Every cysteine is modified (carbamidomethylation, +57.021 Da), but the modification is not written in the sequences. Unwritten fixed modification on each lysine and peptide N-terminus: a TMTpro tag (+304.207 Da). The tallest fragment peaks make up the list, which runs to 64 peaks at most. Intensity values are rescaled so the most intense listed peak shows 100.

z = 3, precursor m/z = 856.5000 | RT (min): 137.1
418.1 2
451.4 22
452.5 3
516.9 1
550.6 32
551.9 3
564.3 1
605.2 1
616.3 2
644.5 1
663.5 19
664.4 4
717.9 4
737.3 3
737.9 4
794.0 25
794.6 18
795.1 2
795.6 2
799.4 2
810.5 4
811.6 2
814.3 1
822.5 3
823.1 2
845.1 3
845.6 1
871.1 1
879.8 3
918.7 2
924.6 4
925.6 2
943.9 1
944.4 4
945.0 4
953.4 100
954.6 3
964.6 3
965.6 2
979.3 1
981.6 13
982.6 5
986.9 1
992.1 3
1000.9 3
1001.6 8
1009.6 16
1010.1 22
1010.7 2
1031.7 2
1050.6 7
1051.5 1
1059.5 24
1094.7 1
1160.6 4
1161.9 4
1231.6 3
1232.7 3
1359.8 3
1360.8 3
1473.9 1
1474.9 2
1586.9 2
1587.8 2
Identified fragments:
m/z 953.4: b(14)²⁺
m/z 550.6: y(2)
m/z 794.0: b(11)²⁺
m/z 1059.5: b(16)²⁺
m/z 451.4: y(1)
m/z 663.5: y(3)
m/z 1009.6: b(15)²⁺
m/z 981.6: y(6)
m/z 810.5: y(4)
m/z 1160.6: b(7)
m/z 924.6: y(5)
m/z 664.4: y(3) 13C
m/z 1359.8: b(9)
m/z 1360.8: b(9) 13C
m/z 822.5: b(12)²⁺
m/z 1231.6: b(8)
m/z 1232.7: b(8) 13C
m/z 964.6: y(6)-NH3
m/z 452.5: y(1) 13C
m/z 811.6: y(4) 13C
m/z 1586.9: b(11)
m/z 1031.7: b(6)
m/z 925.6: y(5) 13C
m/z 965.6: y(6)-NH3 13C
m/z 1587.8: b(11) 13C
m/z 1094.7: y(7)
m/z 1473.9: b(10)
Peptide call: LWISNLEAQNLGNFIVK (99%)
Modified residues: only the fixed ones
Molecular formula: C107[13C]14H193N25[15N]4O31
Monoisotopic mass: 2566.4768 Da
Mass error: +0.5 ppm
Bonds covered: 11 of 16
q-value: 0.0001
Protein: Regulator of G-protein signaling 9 (Rgs9, O54828)
Organism: Mus musculus
Stretches of unproven order: L1-L6

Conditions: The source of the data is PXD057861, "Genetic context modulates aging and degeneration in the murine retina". This sample is of Mus musculus origin. Half retinas extracted in methanol:acetonitrile:water, protein pellets resolubilized, reduced, alkylated, trypsin digested, C18 cleaned, TMTpro 16-plex labelled with pooled carrier; nanoLC 180 min on Orbitrap Eclipse with FAIMS, SPS MS3 real-time search, positive mode. The peptides result from digestion with trypsin. Instrument: Orbitrap Eclipse (fragmentation by CID). The fragment scans are low resolution (about ±0.5 m/z).